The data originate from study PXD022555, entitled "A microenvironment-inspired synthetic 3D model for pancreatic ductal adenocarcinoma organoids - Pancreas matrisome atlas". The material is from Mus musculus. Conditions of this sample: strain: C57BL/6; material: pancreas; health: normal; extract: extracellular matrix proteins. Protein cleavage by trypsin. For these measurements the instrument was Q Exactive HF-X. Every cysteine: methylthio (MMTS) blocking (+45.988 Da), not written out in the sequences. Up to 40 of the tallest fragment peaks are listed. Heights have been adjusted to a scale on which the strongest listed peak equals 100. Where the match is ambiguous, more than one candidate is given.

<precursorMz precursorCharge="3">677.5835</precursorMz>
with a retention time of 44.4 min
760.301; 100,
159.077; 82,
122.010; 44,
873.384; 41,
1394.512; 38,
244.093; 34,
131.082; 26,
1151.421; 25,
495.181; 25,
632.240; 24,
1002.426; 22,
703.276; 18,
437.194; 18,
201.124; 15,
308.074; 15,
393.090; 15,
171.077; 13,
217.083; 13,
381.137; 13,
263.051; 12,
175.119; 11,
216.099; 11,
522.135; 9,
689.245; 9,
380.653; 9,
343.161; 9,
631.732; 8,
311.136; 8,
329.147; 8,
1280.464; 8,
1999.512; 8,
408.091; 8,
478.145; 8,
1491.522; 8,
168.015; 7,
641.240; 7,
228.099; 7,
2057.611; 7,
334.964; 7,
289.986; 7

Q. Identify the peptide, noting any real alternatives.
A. TGCTDINECEIGAHNCGR, confident

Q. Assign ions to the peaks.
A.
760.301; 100 [y7],
159.077; 82 [b2],
122.010; 44 [n/a],
873.384; 41 [y8],
1394.512; 38 [y12],
244.093; 34 [int. NE],
131.082; 26 [a2],
1151.421; 25 [y10],
495.181; 25 [y4],
632.240; 24 [y5],
1002.426; 22 [y9],
703.276; 18 [y6],
437.194; 18 [y8^2],
201.124; 15 [n/a],
308.074; 15 [b3],
393.090; 15 [int. NEC],
171.077; 13 [n/a],
217.083; 13 [int. TD],
381.137; 13 [y3],
263.051; 12 [n/a],
175.119; 11 [y1],
216.099; 11 [int. NE-CO],
522.135; 9 [int. NECE],
689.245; 9 [y12-NH3^2],
380.653; 9 [y7^2],
343.161; 9 [int. DIN],
631.732; 8 [y11-H2O^2],
311.136; 8 [n/a],
329.147; 8 [n/a],
1280.464; 8 [y11],
1999.512; 8 [n/a],
408.091; 8 [int. ECE],
478.145; 8 [n/a],
1491.522; 8 [n/a],
168.015; 7 [n/a],
641.240; 7 [n/a],
228.099; 7 [n/a],
2057.611; 7 [n/a],
334.964; 7 [n/a],
289.986; 7 [n/a]

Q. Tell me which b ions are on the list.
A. b2 and b3.

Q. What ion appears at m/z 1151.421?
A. The peak at m/z 1151.421 is assigned to y10, which represents the last 10 residues (CEIGAHNCGR), charge 1+.